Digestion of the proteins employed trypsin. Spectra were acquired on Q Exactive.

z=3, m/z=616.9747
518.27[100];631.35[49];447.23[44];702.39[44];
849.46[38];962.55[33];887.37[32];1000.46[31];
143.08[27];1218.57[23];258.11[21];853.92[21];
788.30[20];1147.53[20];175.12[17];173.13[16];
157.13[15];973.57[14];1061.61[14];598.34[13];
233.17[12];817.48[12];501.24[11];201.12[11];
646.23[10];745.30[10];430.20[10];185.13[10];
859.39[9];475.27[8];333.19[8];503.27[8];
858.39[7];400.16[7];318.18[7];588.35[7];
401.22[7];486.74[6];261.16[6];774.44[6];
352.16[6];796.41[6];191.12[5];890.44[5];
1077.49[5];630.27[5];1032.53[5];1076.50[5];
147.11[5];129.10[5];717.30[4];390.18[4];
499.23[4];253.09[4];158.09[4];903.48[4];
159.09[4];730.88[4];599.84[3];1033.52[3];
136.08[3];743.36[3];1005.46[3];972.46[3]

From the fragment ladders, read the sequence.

For the precursor at m/z 616.9747 in charge state 3+, the neutral mass is 1847.902 Da.

y fragments, read from the C-terminus, starting with one water and one proton (19.018):
y1 175.12: +156.10 = R
y3 333.19: +158.07 = a gap that may be A + S, or G + T (this step gives no order)
y4 447.23: +114.04 = N
y5 518.27: +71.04 = A
y6 631.35: +113.08 = L/I
y7 702.39: +71.04 = A
y8 849.46: +147.07 = F
y9 962.55: +113.09 = L/I
y10 1061.61: +99.06 = V
Step from the final y ion to the whole peptide (MH+): 787.30 = a gap, left open

The b ladder begins at 1.007 (a proton) and is read from the N-terminus:
b2 143.08: +142.07 = a gap consistent with A + A
b3 258.11: +115.03 = D
b? 788.30: +530.19 = a gap, left open
b? 887.37: +99.07 = V
b? 1000.46: +113.09 = L/I
b? 1147.53: +147.07 = F
b? 1218.57: +71.04 = A

That gives [142.07 Da]D[530.19 Da]VLFALAN[158.07 Da]R; these steps do not settle the rest. Any L could be I.

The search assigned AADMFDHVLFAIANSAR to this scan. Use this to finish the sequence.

142.07: AA, 142.074 by calculation
530.19: MFDH, 530.195 by calculation
158.07: SA, 158.069 by calculation
Whole peptide: calculated 1847.899 Da, measured 1847.902.

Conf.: 0.99
Peak annotations:
143.08 → b2
157.13 → int(AI-CO)
158.09 → y1-NH3
175.12 → y1
185.13 → int(AI)
233.17 → int(LF-CO)
253.09 → int(DH)
258.11 → b3
261.16 → int(LF)
333.19 → y3
352.16 → int(DHV)
400.16 → int(FDH)
447.23 → y4
499.23 → int(FDHV)
501.24 → y5-NH3
518.27 → y5
599.84 → y11 2+
631.35 → y6
702.39 → y7
730.88 → y13 2+
788.30 → b7
796.41 → y14 2+
849.46 → y8
853.92 → y15 2+
859.39 → a8
887.37 → b8
962.55 → y9
972.46 → a9
1000.46 → b9
1061.61 → y10
1147.53 → b10
1218.57 → b11